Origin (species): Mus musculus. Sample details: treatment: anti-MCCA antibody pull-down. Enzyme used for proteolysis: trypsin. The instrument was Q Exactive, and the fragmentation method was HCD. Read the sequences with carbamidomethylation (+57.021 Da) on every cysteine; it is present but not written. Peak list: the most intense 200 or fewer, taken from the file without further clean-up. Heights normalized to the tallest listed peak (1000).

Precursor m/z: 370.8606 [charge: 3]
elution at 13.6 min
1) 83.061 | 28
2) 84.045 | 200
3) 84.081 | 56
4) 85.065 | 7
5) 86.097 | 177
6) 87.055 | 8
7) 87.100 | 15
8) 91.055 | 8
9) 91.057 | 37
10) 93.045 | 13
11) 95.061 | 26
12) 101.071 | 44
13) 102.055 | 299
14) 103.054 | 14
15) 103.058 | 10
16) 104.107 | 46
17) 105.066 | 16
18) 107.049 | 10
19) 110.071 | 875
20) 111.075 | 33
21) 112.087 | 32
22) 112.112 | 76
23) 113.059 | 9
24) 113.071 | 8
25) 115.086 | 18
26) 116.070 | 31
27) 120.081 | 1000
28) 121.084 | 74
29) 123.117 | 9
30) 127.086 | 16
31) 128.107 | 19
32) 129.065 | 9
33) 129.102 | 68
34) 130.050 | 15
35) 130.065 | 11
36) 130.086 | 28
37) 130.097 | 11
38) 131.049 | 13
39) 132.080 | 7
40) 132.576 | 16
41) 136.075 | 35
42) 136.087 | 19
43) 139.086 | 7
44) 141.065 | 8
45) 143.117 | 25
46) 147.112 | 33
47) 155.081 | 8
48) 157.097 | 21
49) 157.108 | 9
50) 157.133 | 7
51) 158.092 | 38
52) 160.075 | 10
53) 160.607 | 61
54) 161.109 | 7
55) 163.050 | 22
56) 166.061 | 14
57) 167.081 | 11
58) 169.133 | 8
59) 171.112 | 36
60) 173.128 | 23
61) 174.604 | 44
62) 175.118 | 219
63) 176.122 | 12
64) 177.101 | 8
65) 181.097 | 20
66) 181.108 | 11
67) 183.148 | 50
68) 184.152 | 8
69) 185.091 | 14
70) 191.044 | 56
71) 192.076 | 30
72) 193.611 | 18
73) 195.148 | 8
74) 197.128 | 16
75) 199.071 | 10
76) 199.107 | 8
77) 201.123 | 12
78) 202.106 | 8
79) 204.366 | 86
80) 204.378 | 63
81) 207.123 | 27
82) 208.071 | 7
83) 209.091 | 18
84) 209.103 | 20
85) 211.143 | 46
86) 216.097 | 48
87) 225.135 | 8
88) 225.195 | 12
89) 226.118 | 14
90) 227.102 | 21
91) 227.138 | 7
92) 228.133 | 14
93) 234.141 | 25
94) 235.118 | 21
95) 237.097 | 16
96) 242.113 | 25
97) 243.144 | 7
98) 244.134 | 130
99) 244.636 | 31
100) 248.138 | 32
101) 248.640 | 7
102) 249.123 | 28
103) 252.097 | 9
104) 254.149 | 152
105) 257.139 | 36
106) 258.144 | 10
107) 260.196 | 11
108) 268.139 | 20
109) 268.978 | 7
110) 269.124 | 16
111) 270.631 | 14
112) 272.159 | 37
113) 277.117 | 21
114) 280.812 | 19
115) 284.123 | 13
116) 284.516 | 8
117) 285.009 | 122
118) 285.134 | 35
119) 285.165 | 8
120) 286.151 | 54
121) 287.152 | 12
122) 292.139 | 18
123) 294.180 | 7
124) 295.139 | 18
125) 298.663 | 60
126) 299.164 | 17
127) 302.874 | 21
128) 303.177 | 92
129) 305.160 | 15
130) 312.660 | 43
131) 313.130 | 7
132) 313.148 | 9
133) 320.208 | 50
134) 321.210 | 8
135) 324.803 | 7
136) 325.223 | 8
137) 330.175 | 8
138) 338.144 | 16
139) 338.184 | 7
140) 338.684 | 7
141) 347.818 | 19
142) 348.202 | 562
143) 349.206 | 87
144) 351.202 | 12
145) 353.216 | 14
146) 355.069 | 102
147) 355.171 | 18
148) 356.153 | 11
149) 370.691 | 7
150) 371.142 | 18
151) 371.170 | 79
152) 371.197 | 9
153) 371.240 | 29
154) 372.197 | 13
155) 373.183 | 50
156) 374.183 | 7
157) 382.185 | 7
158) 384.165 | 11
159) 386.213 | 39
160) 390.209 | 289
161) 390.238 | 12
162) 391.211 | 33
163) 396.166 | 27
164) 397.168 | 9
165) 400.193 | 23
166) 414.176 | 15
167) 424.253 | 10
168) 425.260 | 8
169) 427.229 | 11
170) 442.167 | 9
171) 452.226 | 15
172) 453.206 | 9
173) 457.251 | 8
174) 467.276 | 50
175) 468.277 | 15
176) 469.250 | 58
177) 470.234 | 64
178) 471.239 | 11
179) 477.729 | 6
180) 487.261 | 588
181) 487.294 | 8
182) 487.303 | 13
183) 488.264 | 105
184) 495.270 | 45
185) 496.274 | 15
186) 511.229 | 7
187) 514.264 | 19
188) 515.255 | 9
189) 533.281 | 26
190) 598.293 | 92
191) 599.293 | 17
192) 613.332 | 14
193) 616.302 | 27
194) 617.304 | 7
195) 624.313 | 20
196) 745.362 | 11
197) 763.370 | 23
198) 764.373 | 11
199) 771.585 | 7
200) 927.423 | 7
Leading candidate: (+26.02)-LAHFEPSQR, fairly confident
Modifications: an acetaldehyde adduct on the N-terminus
Mass error: -1.6 ppm
Share of listed intensity explained: 71%
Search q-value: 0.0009
Species: Mus musculus
Neutral mass: 1109.560 Da
Labelled peaks: immonium F 120.081; immonium H 110.071; y4 487.261; b3 348.202; immonium E 102.055; y3 390.209; y1 175.118; immonium E-H2O 84.045; immonium L/I 86.097; y4²⁺ 244.134; y4+i 488.264; y2 303.177; y5-H2O 598.293; b3+i 349.206; a1 112.112; immonium F+i 121.084; y4-NH3 470.234; y4-H2O 469.250; y2-NH3 286.151; y3-NH3 373.183; a2 183.148; a3 320.208; a4 467.276; SQ internal 216.097; b2 211.143; b4 495.270; immonium Q 101.071; b3²⁺ 174.604; b5²⁺ 312.660; y1-NH3 158.092; HF-CO internal 257.139; HF internal 285.134; y3+i 391.211; immonium H+i 111.075; b4²⁺ 248.138; immonium R-NH3 112.087; y4²⁺+i 244.636; FE-CO internal 249.123; HFE-H2O internal 396.166; y5 616.302; y6 763.370; PS-CO internal 157.097; FE internal 277.117; EP internal 227.102; AH internal 209.103; b5 624.313; EP-H2O internal 209.091; PSQ-H2O internal 295.139; y5-H2O+i 599.293; HFE internal 414.176; a4+i 468.277; immonium L/I+i 87.100; b4+i 496.274; PS internal 185.091; y3-H2O 372.197; y2-NH3+i 287.152; y1+i 176.122; y6-H2O 745.362; PS-H2O internal 167.081; y4-NH3+i 471.239; AH-CO internal 181.108; y6+i 764.373; immonium E+i 103.058; HF-CO internal+i 258.144; y1-H2O 157.108; HFE-H2O internal+i 397.168; PSQ internal 313.148; EP-CO internal 199.107; a3+i 321.210; a2+i 184.152; y2-H2O 285.165; b4²⁺+i 248.640; y6²⁺ 382.185; y5+i 617.304; y3-NH3+i 374.183; HFEP internal 511.229